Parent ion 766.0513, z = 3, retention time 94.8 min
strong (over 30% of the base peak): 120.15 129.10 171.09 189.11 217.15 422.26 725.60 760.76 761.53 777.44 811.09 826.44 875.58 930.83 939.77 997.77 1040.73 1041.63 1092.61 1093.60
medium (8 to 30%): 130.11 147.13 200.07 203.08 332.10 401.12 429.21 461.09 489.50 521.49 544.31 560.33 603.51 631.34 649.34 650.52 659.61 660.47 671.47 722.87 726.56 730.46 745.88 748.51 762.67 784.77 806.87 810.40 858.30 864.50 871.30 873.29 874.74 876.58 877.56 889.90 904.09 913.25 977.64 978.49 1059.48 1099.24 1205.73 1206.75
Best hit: TDSDEEVAMLLDTVQKVFQK
ID confidence: 0.99
Mods: none | Monoisotopic mass: 2295.1304 Da | Species: Homo sapiens | Measured neutral mass: 2295.132 Da
Peak identities: 120.15: F immonium | 129.10: y1-H2O | 147.13: y1 | 189.11: a2 | 217.15: b2 | 401.12: b4-H2O | 422.26: y3 | 489.50: y8²⁺ | 603.51: y10²⁺ | 631.34: y5-H2O | 649.34: y5 | 725.60: y12²⁺ | 777.44: y6 | 810.40: y14²⁺ | 876.58: y7 | 939.77: y16²⁺ | 977.64: y8 | 1040.73: y18²⁺ | 1092.61: y9 | 1093.60: y9 iso1 | 1205.73: y10

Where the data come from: This sample is of Homo sapiens origin. Sample details: extract: on-bead tryptic digest of immunoprecipitate; method: Orbitrap Fusion. Enzymatic digestion was performed using trypsin. MS2 fragmentation method: HCD. Fragments were measured at unit resolution, so match them within 0.5 m/z.